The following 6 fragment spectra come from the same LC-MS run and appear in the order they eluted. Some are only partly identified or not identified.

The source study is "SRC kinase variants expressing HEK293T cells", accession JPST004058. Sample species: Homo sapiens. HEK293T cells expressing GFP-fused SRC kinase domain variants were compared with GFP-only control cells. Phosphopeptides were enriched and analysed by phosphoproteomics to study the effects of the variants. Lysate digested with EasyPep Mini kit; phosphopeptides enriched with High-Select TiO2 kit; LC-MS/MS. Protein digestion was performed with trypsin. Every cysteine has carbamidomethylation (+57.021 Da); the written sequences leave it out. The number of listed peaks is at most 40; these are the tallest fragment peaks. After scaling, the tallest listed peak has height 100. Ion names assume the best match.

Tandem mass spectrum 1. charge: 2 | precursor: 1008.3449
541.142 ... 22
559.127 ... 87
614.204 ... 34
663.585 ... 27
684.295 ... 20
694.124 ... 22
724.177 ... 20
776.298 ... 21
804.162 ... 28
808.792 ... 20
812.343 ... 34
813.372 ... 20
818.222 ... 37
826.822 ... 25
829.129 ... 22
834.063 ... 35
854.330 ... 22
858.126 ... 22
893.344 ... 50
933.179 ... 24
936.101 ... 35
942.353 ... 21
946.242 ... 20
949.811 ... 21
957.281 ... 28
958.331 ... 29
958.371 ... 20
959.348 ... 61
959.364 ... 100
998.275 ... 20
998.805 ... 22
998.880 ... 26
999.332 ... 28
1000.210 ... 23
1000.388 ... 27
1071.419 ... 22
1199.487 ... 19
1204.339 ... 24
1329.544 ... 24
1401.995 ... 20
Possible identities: no confident match
Measured neutral mass: 2014.675 Da

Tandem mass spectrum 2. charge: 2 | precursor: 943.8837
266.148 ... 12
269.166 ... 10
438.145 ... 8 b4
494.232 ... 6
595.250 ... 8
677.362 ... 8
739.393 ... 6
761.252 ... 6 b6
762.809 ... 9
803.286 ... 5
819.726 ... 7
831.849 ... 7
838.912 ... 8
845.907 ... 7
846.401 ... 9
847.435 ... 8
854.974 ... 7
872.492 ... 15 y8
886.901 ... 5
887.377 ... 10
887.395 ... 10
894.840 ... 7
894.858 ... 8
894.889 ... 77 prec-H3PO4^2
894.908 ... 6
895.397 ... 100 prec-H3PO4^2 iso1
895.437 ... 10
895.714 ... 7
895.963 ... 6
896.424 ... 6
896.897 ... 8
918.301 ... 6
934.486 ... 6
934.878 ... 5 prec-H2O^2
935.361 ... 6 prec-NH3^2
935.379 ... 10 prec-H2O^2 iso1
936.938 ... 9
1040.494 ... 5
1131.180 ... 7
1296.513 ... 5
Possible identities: {"GGRS[Phospho]RS[Phospho]SS[Phospho]PVTELASR": "long shot, 20%", "GGRS[Phospho]RSS[Phospho]S[Phospho]PVTELASR": "long shot, 15%", "GGRSRS[Phospho]S[Phospho]S[Phospho]PVTELASR": "long shot, 15%", "other": "toss-up, 50%"}
Same sequence; the site is what is uncertain.
Measured neutral mass: 1885.753 Da

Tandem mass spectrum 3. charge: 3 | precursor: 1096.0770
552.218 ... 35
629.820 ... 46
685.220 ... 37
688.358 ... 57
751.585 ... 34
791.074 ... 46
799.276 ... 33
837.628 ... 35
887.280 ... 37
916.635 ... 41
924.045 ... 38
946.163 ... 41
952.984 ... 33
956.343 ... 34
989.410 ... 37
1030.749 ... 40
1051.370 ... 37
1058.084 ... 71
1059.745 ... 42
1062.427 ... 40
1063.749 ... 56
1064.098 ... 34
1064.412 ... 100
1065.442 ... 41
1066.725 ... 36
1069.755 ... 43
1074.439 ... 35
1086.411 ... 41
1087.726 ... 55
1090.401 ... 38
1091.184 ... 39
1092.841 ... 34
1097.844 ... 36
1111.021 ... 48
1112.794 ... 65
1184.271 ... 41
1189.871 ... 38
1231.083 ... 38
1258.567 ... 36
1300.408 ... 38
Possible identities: not identified
Measured neutral mass: 3285.209 Da

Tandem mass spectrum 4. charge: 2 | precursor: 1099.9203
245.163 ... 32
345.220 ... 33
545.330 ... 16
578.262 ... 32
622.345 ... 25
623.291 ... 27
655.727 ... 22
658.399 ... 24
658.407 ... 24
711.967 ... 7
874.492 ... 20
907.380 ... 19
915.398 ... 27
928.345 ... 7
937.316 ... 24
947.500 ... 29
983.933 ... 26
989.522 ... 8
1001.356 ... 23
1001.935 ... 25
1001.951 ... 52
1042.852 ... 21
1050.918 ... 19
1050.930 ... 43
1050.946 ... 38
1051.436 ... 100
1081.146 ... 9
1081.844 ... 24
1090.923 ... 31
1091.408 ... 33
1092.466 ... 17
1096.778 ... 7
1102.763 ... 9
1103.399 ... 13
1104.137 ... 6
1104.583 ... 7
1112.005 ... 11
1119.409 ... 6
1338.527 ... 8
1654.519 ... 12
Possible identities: none found
Measured neutral mass: 2197.826 Da

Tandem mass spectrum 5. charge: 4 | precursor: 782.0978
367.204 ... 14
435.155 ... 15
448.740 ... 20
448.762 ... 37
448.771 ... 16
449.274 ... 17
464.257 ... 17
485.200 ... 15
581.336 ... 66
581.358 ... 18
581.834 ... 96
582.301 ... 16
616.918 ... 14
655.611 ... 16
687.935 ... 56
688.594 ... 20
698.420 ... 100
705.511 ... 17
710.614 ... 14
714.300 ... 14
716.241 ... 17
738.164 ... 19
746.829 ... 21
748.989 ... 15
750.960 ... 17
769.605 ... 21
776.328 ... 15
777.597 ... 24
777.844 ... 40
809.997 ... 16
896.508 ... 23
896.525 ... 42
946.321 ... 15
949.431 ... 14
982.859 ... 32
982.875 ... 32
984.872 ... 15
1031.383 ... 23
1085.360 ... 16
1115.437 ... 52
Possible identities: no confident match
Measured neutral mass: 3124.362 Da

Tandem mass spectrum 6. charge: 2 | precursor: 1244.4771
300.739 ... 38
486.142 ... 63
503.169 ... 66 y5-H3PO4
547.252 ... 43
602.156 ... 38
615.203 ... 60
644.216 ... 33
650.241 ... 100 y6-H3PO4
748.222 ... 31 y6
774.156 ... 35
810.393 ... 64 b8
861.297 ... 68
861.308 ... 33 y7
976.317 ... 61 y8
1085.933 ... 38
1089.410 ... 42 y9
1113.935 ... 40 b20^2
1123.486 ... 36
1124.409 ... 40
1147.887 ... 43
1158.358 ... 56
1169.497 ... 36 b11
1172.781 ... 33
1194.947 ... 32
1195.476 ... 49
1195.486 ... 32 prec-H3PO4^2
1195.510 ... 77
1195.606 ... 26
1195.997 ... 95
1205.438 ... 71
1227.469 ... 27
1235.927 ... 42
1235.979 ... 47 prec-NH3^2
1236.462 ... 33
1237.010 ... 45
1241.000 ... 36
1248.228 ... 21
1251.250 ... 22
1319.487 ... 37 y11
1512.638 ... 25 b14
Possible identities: {"KPATPAEDDEDDDIDLFGS[Phospho]DNE": "very likely, 90%"}
Theoretical neutral mass: 2486.9486 Da | Protein: Elongation factor 1-delta (EEF1D, P29692) | Measured neutral mass: 2486.940 Da | Cleavage: one end was not made by the enzyme